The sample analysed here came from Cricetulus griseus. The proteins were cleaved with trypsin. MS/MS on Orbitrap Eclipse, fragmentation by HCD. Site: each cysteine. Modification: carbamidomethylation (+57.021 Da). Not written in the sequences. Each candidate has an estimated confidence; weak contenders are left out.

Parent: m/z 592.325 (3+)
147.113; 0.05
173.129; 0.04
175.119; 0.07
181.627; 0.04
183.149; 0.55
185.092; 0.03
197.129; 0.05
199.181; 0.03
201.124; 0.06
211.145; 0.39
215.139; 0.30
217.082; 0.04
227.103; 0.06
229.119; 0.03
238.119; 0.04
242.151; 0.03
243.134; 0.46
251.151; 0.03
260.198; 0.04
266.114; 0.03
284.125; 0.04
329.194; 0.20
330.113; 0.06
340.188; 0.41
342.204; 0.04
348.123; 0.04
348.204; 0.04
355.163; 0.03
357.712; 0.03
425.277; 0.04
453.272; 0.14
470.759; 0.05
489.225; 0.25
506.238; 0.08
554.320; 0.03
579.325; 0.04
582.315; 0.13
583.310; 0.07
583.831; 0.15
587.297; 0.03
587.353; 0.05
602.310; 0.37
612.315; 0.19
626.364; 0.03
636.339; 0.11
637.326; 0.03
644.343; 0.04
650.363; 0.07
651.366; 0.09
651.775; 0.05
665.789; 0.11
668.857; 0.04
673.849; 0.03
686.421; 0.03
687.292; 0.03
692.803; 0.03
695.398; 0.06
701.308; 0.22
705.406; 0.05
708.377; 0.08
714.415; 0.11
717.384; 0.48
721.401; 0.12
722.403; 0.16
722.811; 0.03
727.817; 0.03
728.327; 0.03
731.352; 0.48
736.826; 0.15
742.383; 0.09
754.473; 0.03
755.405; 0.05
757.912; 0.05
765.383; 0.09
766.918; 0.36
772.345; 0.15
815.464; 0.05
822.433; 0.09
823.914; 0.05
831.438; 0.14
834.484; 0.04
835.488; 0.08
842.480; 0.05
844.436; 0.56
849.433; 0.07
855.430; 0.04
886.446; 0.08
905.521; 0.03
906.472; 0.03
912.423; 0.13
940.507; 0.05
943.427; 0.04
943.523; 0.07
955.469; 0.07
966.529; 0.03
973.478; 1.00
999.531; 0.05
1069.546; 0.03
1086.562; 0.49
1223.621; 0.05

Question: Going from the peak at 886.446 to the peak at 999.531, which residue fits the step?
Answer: A difference of 113.085 is observed; it matches leucine or isoleucine (L/I), residue mass 113.084.

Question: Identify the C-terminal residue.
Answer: K = lysine.

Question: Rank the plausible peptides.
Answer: IEVPLHSLMEQTHLK
Probability correct: 99%
Runners-up: -

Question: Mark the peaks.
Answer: {"y1": 147.113, "a2": 215.139, "b2": 243.134, "y2": 260.198, "b3": 342.204, "int. PLH": 348.204, "y10^2+": 612.315, "y5": 626.364, "y11^2+": 668.857, "y12-H2O^2+": 708.377, "y12^2+": 717.384, "y6": 755.405, "y13-H2O^2+": 757.912, "y13^2+": 766.918, "y14-H2O^2+": 822.433, "y14^2+": 831.438, "y7": 886.446, "y8": 999.531, "y9-NH3": 1069.546, "y9": 1086.562, "y10": 1223.621}
Likely co-fragmented peptide: PLELELCPGR [z=2] - y1 175.119, b2 211.145, y3 329.194, b3 340.188, b4 453.272, y4 489.225, b5 582.315, y5 602.310, b6 695.398, y6 731.352, y7 844.436, b7 855.430, y8 973.478